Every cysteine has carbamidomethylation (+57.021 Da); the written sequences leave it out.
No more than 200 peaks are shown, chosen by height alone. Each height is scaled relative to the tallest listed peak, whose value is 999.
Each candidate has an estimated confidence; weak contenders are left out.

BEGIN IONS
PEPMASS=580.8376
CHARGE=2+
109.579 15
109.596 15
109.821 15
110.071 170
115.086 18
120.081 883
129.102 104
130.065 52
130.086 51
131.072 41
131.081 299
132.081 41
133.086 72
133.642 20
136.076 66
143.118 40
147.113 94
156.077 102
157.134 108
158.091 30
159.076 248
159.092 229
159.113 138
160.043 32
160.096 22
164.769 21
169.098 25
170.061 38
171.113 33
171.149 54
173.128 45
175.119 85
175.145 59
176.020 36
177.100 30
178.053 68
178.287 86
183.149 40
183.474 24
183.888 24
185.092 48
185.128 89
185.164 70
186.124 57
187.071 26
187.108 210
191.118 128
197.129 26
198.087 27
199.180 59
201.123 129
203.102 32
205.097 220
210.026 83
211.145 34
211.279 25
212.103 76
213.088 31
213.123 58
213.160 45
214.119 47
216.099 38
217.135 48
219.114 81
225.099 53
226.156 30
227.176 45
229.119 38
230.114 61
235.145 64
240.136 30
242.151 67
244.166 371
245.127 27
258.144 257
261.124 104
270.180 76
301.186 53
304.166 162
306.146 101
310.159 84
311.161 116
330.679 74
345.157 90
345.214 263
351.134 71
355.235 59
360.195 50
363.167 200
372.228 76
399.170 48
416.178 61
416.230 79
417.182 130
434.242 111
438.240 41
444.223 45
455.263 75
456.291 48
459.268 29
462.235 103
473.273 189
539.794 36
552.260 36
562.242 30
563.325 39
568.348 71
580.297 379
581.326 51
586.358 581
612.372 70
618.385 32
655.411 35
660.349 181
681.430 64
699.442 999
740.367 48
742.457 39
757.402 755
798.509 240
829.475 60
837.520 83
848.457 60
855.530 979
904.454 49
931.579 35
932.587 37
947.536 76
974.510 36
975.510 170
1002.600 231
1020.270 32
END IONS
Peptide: SAFGVILQTPK
Probability: 0.99
PTMs: none
Molecular formula: C54H89N13O15
Calculated monoisotopic mass: 1159.6601 Da
Error: +0.5 ppm
Explained intensity: 53%
Bond coverage: 9 of 10
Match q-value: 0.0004
Source protein: Splicing factor 3B subunit 4 (Sf3b4, Q8QZY9)
Taxon: Mus musculus
Observed mass: 1159.661 Da
Cleavage: one end was not made by the enzyme
Interpreted peaks:
* 120.081 = imm F
* 129.102 = y1-H2O+
* 130.086 = y1-NH3+
* 131.081 = a2+
* 147.113 = y1+
* 159.076 = b2+
* 185.164 = int VI-CO
* 191.118 = int AF-CO
* 199.180 = int IL-CO
* 205.097 = int FG
* 212.103 = int QT-H2O
* 213.160 = int VI
* 219.114 = int AF
* 226.156 = y2-H2O+
* 227.176 = int IL
* 230.114 = int QT
* 242.151 = int LQ
* 244.166 = y2+
* 270.180 = int GVI
* 304.166 = int FGV
* 306.146 = b3+
* 345.157 = b4-H2O+
* 345.214 = y3+
* 355.235 = int ILQ
* 363.167 = b4+
* 434.242 = a5+
* 444.223 = b5-H2O+
* 455.263 = y4-H2O+
* 462.235 = b5+
* 473.273 = y4+
* 568.348 = y5-H2O+
* 586.358 = y5+
* 681.430 = y6-H2O+
* 699.442 = y6+
* 798.509 = y7+
* 837.520 = y8-H2O+
* 855.530 = y8+
* 1002.600 = y9+

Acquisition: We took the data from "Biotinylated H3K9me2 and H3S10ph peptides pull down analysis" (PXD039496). Species: Mus musculus. Experimental condition: strain: EGFP-SSC cell line; material: spermatogonial stem cell lysate; time: 48 h differentiation co-culture; extract: biotin-streptavidin peptide pull-down, on-bead digest. Digestion: trypsin. The experiment used Orbitrap Fusion Lumos as its mass spectrometer. Processing: isotope clusters collapsed and converted to charge 1; other peaks left as measured.